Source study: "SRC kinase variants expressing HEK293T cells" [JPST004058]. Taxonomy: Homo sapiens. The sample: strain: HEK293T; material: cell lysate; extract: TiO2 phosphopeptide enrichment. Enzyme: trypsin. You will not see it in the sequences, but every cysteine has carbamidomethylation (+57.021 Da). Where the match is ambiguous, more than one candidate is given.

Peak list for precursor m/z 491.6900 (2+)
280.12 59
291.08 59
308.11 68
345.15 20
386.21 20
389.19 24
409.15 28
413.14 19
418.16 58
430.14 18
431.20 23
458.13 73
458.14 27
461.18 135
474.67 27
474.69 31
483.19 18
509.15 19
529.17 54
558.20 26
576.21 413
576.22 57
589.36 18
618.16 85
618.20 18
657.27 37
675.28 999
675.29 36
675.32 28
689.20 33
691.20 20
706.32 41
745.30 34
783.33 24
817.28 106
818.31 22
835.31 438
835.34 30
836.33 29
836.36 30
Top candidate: FCVDY(+79.97)AK (0.99)
PTMs: phosphorylation on Y5; Molecular formula: C41H60N9O15PS; Calculated monoisotopic mass: 981.3667 Da; Precursor error: -1.3 ppm; Intensity explained: 78%; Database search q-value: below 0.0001; Protein: DNA ligase 3 (LIG3, P49916); Protein positions: 93-99; Organism: Homo sapiens; Neutral mass: 981.365 Da
Fragment matches:
| m/z | ion |
|---|---|
| 461.18 | y(3) |
| 576.21 | y(4) |
| 675.28 | y(5) |
| 835.31 | y(6) |
| 418.16 | y(6)++ |
| 308.11 | b(2) |
| 558.20 | y(4)-H2O |
| 657.27 | y(5)-H2O |
| 817.28 | y(6)-H2O |
| 409.15 | y(6)-H2O++ |
| 280.12 | a(2) |
| 458.13 | internal VDY(+79.97) |
| 529.17 | internal VDY(+79.97)A |
| 618.16 | internal CVDY(+79.97) |